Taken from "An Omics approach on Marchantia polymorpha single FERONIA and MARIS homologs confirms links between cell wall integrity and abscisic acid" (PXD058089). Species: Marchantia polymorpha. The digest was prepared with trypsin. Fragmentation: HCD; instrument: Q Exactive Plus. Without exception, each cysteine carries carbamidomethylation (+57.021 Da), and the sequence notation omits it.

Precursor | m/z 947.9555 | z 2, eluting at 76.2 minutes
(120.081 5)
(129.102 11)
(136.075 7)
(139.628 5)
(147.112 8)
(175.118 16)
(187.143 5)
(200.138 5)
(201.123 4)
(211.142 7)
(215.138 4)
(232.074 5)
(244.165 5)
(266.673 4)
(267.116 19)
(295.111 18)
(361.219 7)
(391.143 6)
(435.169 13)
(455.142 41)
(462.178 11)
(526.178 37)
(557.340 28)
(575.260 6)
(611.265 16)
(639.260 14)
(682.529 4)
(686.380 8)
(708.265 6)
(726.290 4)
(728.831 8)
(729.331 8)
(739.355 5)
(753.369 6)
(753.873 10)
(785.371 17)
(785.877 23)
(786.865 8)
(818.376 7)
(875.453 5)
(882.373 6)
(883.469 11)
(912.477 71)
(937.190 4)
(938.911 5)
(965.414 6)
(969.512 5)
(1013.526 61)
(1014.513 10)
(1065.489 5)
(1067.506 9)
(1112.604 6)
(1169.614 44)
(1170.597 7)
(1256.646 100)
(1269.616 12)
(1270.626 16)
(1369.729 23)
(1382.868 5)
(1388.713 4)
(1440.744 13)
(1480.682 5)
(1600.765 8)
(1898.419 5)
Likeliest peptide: M(+15.99)FCAISGVTPEEPVVSR
Reliability: 99%
Not ruled out: none
Modifications: oxidation on M1
Chemical formula: C81H131N21O27S2
Matched intensity: 63%
Measured neutral mass: 1893.896 Da
Order not shown by the fragments: M1-F2, G7-V8, P10-E11, P13-V14, V15-S16
Peak identities:
1256.646,y12
912.477,y8
1013.526,y9
1169.614,y11
455.142,b3
526.178,b4
557.340,y5
1369.729,y13
267.116,a2
295.111,b2
611.265,a5
175.118,y1
639.260,b5
462.178,b4-CH4SO
686.380,y6
361.219,y3
575.260,b5-CH4SO
965.414,b9-H2O
391.143,b3-CH4SO
232.074,CA internal
120.081,immonium F
726.290,b6
201.123,IS internal